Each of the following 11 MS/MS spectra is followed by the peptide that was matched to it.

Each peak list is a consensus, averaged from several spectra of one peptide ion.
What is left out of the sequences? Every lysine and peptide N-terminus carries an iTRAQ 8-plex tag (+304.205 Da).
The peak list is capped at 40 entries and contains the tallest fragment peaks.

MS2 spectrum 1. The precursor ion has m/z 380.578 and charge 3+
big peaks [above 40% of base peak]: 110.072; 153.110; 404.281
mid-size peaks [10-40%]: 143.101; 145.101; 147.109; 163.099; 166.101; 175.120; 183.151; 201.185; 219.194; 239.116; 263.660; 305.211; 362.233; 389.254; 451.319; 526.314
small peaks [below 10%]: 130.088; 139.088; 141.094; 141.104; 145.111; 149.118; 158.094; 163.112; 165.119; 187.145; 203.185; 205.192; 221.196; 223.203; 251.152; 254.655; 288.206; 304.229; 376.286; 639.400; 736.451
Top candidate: VPLHTLR
Confidence: 99%
Matched intensity: 50%; Bonds covered: 6 of 6
Fragment annotation: 175.120: y1+ | 288.206: y2+ | 389.254: y3+ | 526.314: y4+ | 263.660: y4++ | 639.400: y5+ | 736.451: y6+ | 404.281: b1+ | 158.094: y1-NH3+ | 254.655: y4-H2O++ | 376.286: a1+ | 239.116: internal HT | 251.152: internal LH | 110.072: imm(H) | 305.211: whole tag

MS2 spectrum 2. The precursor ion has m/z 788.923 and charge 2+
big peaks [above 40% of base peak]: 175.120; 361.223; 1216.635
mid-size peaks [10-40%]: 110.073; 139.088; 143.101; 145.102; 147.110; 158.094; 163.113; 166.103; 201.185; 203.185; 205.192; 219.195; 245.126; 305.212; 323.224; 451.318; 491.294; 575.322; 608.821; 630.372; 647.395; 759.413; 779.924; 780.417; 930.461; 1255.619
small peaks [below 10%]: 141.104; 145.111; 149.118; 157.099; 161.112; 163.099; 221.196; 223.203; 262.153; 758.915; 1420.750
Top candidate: WRPEEVDVSR
Confidence: 99%
Matched intensity: 59%; Bonds covered: 6 of 9
Fragment annotation: 175.120: y1+ | 262.153: y2+ | 361.223: y3+ | 575.322: y5+ | 930.461: y8+ | 491.294: b1+ | 647.395: b2+ | 1216.635: b7+ | 608.821: b7++ | 158.094: y1-NH3+ | 245.126: y2-NH3+ | 630.372: b2-NH3+ | 779.924: parent-H2O++ | 780.417: parent-NH3++ | 305.212: whole tag

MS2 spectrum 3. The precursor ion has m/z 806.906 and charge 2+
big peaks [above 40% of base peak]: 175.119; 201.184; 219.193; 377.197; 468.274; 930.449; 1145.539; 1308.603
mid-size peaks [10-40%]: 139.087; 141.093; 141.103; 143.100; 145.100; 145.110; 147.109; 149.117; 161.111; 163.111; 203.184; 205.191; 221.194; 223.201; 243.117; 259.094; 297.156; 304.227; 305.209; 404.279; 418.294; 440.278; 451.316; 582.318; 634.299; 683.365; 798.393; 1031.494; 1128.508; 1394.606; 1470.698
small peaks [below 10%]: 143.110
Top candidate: YNTPAQAADAMR
Confidence: 99%
Matched intensity: 45%; Bonds covered: 6 of 11
Fragment annotation: 175.119: y1+ | 377.197: y3+ | 634.299: y6+ | 930.449: y9+ | 1031.494: y10+ | 1145.539: y11+ | 468.274: b1+ | 582.318: b2+ | 683.365: b3+ | 1128.508: y11-NH3+ | 440.278: a1+ | 798.393: parent-NH3++ | 297.156: internal PAQ | 305.209: whole tag

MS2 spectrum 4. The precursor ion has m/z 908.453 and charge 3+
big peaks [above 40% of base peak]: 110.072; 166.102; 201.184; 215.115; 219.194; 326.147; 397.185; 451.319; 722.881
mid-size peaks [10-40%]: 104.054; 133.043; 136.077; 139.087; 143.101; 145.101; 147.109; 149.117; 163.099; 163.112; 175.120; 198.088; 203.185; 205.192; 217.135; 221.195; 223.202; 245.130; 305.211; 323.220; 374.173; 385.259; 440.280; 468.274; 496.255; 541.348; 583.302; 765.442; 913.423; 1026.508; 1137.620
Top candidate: YN(+0.98)TN(+0.98)GGIVTGDGMGMALSHGVPLR
Confidence: 90%
Matched intensity: 28%; Bonds covered: 9 of 23
Fragment annotation: 175.120: y1+ | 385.259: y3+ | 541.348: y5+ | 765.442: y7+ | 1137.620: y11+ | 468.274: b1+ | 583.302: b2+ | 913.423: b6+ | 1026.508: b7+ | 440.280: a1+ | 104.054: imm(M) | 110.072: imm(H) | 136.077: imm(Y) | 305.211: whole tag

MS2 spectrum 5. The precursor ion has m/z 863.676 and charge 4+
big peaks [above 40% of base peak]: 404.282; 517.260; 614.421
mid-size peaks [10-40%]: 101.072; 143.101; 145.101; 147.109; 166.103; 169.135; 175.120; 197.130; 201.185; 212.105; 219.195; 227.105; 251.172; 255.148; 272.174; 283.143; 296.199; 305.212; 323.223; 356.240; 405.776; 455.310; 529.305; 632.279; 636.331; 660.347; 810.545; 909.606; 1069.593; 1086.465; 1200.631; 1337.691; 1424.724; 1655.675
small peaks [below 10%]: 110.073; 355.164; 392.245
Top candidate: VPLPVVAQTAPEQQEENNADNRDN(+0.98)GGMPR
Confidence: 90%
Matched intensity: 56%; Bonds covered: 9 of 28
Fragment annotation: 175.120: y1+ | 272.174: y2+ | 517.260: y5+ | 632.279: y6+ | 1086.465: y19++ | 404.282: b1+ | 614.421: b3+ | 810.545: b5+ | 909.606: b6+ | 255.148: y2-NH3+ | 169.135: internal PV-CO | 197.130: internal PV | 227.105: internal PE | 296.199: internal PVV | 355.164: internal PEQ | 101.072: imm(Q) | 305.212: whole tag

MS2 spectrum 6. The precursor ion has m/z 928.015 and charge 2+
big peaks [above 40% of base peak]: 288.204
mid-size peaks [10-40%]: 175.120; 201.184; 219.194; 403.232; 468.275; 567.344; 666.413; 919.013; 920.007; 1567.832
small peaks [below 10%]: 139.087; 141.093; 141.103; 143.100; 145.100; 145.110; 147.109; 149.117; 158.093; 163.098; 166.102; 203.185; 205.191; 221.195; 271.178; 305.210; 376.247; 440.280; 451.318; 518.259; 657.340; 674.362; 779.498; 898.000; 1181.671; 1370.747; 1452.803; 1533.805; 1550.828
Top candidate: YVVITSVDRDDLR
Confidence: 99%
Matched intensity: 66%; Bonds covered: 9 of 12
Fragment annotation: 175.120: y1+ | 288.204: y2+ | 403.232: y3+ | 518.259: y4+ | 674.362: y5+ | 468.275: b1+ | 567.344: b2+ | 666.413: b3+ | 779.498: b4+ | 1181.671: b8+ | 1452.803: b10+ | 1567.832: b11+ | 158.093: y1-NH3+ | 271.178: y2-NH3+ | 657.340: y5-NH3+ | 440.280: a1+ | 919.013: parent-H2O++ | 305.210: whole tag

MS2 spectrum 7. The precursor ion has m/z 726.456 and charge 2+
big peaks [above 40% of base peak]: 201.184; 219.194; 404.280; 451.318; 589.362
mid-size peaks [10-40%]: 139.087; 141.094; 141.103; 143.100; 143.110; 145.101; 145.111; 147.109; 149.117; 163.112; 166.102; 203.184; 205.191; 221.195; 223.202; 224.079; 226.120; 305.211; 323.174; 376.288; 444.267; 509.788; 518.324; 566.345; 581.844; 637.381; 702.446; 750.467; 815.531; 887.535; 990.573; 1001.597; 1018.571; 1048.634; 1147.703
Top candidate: VNALLADK
Confidence: 99%
Matched intensity: 38%; Bonds covered: 7 of 7
Fragment annotation: 451.318: y1+ | 566.345: y2+ | 637.381: y3+ | 750.467: y4+ | 1048.634: y7+ | 404.280: b1+ | 518.324: b2+ | 589.362: b3+ | 702.446: b4+ | 815.531: b5+ | 1001.597: b7+ | 376.288: a1+ | 305.211: whole tag

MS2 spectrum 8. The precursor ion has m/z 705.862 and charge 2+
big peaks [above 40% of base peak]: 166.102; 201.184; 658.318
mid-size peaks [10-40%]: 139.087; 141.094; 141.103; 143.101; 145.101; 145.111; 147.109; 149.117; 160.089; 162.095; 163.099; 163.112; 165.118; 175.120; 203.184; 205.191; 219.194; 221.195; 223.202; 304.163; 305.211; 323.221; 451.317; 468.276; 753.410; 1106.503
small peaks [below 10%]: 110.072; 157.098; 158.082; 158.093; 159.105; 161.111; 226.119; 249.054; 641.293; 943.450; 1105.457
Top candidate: YGLDPQEER
Confidence: 99%
Matched intensity: 33%; Bonds covered: 4 of 8
Fragment annotation: 175.120: y1+ | 304.163: y2+ | 658.318: y5+ | 943.450: y8+ | 468.276: b1+ | 753.410: b4+ | 158.093: y1-NH3+ | 641.293: y5-NH3+ | 305.211: whole tag

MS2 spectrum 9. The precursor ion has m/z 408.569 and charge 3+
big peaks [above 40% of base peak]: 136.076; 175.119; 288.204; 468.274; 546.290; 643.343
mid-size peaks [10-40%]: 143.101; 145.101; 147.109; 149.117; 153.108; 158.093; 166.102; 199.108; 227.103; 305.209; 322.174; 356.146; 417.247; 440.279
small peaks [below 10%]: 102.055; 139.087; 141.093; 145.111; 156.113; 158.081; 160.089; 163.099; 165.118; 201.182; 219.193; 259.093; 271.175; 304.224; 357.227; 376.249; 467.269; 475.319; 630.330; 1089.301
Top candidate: YIPEELR
Confidence: 99%
Matched intensity: 74%; Bonds covered: 6 of 6
Fragment annotation: 175.119: y1+ | 288.204: y2+ | 417.247: y3+ | 546.290: y4+ | 643.343: y5+ | 322.174: y5++ | 468.274: b1+ | 158.093: y1-NH3+ | 271.175: y2-NH3+ | 440.279: a1+ | 199.108: internal PE-CO | 227.103: internal PE | 259.093: internal EE | 356.146: internal PEE | 102.055: imm(E) | 136.076: imm(Y) | 305.209: whole tag

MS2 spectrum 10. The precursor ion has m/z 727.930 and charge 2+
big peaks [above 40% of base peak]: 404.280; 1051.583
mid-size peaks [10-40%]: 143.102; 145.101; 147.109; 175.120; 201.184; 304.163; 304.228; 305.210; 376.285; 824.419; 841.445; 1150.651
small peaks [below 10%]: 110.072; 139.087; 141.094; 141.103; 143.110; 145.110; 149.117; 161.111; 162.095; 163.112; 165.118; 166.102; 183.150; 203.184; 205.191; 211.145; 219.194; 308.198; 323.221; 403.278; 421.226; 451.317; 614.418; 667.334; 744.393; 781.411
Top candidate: VPLPPLTEER
Confidence: 99%
Matched intensity: 62%; Bonds covered: 5 of 9
Fragment annotation: 175.120: y1+ | 304.163: y2+ | 744.393: y6+ | 841.445: y7+ | 421.226: y7++ | 1051.583: y9+ | 404.280: b1+ | 614.418: b3+ | 824.419: y7-NH3+ | 376.285: a1+ | 183.150: internal PL-CO | 211.145: internal PL | 308.198: internal PLP | 667.334: internal PPLTEE | 305.210: whole tag

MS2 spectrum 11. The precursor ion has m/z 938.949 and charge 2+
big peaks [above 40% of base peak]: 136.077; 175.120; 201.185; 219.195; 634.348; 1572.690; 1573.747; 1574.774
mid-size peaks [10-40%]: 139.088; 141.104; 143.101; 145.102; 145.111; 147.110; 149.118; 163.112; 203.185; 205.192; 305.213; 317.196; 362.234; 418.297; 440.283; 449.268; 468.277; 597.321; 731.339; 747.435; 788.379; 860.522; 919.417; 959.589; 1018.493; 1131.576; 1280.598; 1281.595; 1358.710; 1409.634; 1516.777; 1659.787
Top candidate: YEYSVAEYYTER
Confidence: 90%
Matched intensity: 37%; Bonds covered: 5 of 11
Fragment annotation: 175.120: y1+ | 731.339: y5+ | 1280.598: y10+ | 1409.634: y11+ | 468.277: b1+ | 597.321: b2+ | 1573.747: b10+ | 440.283: a1+ | 136.077: imm(Y) | 305.213: whole tag | 1281.595: y10+ isotope | 1574.774: b10+ isotope

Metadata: Organism(s): Escherichia coli. Ion dissociation was performed by HCD.